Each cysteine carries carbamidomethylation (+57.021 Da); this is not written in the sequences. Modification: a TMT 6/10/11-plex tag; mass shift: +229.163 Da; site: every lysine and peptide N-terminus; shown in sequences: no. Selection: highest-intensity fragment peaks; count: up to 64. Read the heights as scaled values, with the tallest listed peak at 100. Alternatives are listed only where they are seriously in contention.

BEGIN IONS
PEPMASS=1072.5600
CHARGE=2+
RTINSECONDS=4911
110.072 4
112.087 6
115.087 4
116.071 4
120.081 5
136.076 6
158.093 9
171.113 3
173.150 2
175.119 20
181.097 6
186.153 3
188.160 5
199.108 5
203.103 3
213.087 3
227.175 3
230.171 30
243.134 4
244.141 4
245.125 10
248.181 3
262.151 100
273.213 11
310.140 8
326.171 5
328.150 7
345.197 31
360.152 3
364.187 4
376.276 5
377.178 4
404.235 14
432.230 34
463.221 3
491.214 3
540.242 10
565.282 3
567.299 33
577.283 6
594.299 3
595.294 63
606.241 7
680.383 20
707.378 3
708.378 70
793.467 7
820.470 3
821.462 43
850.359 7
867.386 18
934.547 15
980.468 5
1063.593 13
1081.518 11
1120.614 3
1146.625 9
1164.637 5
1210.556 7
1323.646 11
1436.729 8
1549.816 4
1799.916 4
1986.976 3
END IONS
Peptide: DSYLILETLPTEYDSR - confident
PTMs: only the fixed ones
Elemental formula: C93[13C]4H151N20[15N]O33
Monoisotopic mass: 2143.0888 Da
Precursor mass error: +7.8 ppm
Share of listed intensity explained: 90%
Bonds covered: 13 of 15
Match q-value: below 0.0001
Source protein: 26S proteasome regulatory subunit 6A (Psmc3, O88685)
Species: Mus musculus
Residues whose order the peaks leave open: P10-E12
Peaks accounted for:
- y2, 262.151
- b4, 708.378
- b3, 595.294
- b5, 821.462
- b2, 432.230
- a3, 567.299
- b1, 345.197
- intact tag, 230.171
- a4, 680.383
- y1, 175.119
- y7, 867.386
- b6, 934.547
- a2, 404.235
- b7, 1063.593
- y9, 1081.518
- y11, 1323.646
- y4, 540.242
- y2-NH3, 245.125
- y1-NH3, 158.093
- b8-H2O, 1146.625
- int PTE-H2O, 310.140
- y12, 1436.729
- int PTEYD, 606.241
- y7-NH3, 850.359
- int PTE, 328.150
- a5, 793.467
- y10, 1210.556
- b3-H2O, 577.283
- int PT-H2O, 181.097
- imm(Y), 136.076
- imm(R-NH3), 112.087
- y8, 980.468
- int PT, 199.108
- b8, 1164.637
- y13, 1549.816
- int LE, 243.134
- int SYL, 364.187
- y2-H2O, 244.141
- y15, 1799.916
- y3, 377.178
- y3-NH3, 360.152
- int PTEY, 491.214
- int PT-CO, 171.113
- int LI, 227.175

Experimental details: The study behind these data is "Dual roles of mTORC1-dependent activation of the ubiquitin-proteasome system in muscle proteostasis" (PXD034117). The sample was taken from Mus musculus. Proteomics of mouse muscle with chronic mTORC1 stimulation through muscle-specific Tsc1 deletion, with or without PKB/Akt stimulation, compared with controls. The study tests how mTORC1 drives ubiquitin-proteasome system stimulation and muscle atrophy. The sample: material: skeletal muscle. Peptides were produced with trypsin as the protease. For these measurements the instrument was Q Exactive HF.